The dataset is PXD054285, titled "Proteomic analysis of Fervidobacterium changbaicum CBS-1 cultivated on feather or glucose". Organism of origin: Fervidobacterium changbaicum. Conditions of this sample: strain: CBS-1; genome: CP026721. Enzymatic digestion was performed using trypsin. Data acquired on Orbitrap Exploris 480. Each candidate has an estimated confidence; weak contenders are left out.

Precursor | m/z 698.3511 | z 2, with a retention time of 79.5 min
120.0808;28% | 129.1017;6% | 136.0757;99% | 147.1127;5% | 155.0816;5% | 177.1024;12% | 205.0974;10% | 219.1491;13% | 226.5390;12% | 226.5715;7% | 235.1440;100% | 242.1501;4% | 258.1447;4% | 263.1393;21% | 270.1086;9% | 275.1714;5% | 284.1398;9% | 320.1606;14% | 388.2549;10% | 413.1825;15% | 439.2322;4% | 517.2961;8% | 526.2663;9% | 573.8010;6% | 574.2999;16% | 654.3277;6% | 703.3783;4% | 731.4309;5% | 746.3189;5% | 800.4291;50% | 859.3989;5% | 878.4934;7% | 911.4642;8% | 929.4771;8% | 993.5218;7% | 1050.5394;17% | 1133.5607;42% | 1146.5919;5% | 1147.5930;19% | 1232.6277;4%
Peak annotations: 235.1440 (a2) | 136.0757 (Y immonium) | 800.4291 (y6) | 1133.5607 (y9) | 120.0808 (F immonium) | 263.1393 (b2) | 413.1825 (int EPW) | 320.1606 (b3) | 177.1024 (int GF-CO) | 388.2549 (y3) | 205.0974 (int GF) | 526.2663 (int PWEL) | 284.1398 (int PW) | 911.4642 (y7-H2O) | 929.4771 (y7) | 517.2961 (y4) | 654.3277 (int PWELQ) | 129.1017 (y1-H2O) | 275.1714 (y2) | 147.1127 (y1) | 258.1447 (y2-NH3) | 1232.6277 (y10) | 703.3783 (y5) | 242.1501 (int LQ)
Candidate peptides:
1) YVGFEPWELQK, 99%
Modifications: none
Chemical formula: C68H94N14O18
Monoisotopic mass: 1394.6871 Da
Mass error: +0.4 ppm
Matched intensity: 77%
Cleavages seen: 10 of 10
Protein match: Reverse gyrase (rgy, A0ABX5QV74)
Protein's organism: Fervidobacterium changbaicum
Precursor neutral mass: 1394.688 Da